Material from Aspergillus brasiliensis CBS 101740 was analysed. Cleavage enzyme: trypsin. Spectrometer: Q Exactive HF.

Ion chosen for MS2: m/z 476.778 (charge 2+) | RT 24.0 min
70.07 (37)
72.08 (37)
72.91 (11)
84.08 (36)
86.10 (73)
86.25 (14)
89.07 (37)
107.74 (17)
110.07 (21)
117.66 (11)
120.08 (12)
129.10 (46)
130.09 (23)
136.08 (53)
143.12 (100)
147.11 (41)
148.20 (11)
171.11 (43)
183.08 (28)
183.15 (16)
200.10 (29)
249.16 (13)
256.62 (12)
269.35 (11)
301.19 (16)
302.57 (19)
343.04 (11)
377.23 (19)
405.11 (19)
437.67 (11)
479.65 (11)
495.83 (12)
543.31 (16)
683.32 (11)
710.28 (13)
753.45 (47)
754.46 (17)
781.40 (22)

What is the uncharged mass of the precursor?
Using (m/z − 1.00728) × 2, the mass is 951.541 Da.

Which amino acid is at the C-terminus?
Residue: lysine (K).

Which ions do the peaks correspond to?
y1 +K 147.11
y3 +GP 301.19
y5 +LE 543.31
y7 +PI 753.45
y7^2+ 377.23
b2 +AQ 200.10
y1-18 129.10
y1-17 130.09
b2-17 183.08
P immonium 70.07
K-17 immonium 84.08
L/I immonium 86.10

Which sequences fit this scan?
1. AQPILEGPK, 95%

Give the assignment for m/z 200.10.
m/z 200.10, ion b2, the first 2 residues (AQ), charge 1+.

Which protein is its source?
Mannosyl-oligosaccharide glucosidase (ASPBRDRAFT_131651, A0A1L9UC48), residues 394 to 402.